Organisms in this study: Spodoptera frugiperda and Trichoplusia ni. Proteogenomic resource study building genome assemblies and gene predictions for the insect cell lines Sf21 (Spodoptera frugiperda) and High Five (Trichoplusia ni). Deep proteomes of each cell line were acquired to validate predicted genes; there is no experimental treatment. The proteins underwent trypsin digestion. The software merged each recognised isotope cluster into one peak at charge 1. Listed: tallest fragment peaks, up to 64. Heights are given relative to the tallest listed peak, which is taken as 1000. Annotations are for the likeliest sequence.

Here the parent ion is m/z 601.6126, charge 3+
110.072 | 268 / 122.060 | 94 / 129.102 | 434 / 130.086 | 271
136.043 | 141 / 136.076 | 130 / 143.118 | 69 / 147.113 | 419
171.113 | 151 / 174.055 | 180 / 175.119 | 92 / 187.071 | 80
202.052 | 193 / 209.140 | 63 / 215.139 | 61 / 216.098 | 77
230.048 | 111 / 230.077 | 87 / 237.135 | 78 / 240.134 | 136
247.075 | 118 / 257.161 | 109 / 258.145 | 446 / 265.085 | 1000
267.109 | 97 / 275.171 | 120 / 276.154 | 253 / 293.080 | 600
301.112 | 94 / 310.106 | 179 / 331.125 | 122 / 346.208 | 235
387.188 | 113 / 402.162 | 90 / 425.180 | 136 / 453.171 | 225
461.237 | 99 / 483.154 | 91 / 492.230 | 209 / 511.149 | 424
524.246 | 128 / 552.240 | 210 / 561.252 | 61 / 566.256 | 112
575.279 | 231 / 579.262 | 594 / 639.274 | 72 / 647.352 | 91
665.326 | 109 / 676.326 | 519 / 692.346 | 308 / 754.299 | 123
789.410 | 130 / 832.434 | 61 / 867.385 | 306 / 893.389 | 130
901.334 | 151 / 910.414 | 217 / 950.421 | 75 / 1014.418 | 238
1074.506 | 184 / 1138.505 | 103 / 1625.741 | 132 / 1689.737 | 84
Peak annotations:
  147.113 y1 +K
  275.171 y2 +Q
  346.208 y3 +A
  461.237 y4 +D
  575.279 y5 +N
  676.326 y6 +T
  789.410 y7 +I
  1138.505 y10 +SDM(ox)
  1689.737 y15
  171.113 b2 +IG
  566.256 b5 +EEH
  665.326 b6 +V
  867.385 b8 +SD
  1014.418 b9 +M(ox)
  129.102 y1-18
  130.086 y1-17
  257.161 y2-18
  258.145 y2-17
  1074.506 y10-64
  1625.741 y15-64
  950.421 b9-64
  143.118 a2
  301.112 internal NDA
  331.125 internal TND
  402.162 internal TNDA
  453.171 internal GEEH
  110.072 immonium H
Interpretation: IGEEHVSDM(ox)ITNDAQK
Probability: 0.99
Elemental formula: C73H119N21O30S | Monoisotopic mass: 1801.8152 Da | Error: +0.4 ppm | Matched intensity: 44% | Protein: WD repeat-containing protein 55 homolog (LOC118273455, A0A2H1WRE1) | Species: Spodoptera frugiperda | Precursor neutral mass: 1801.816 Da | Residues the ladder does not order: E3-H5, S7-D8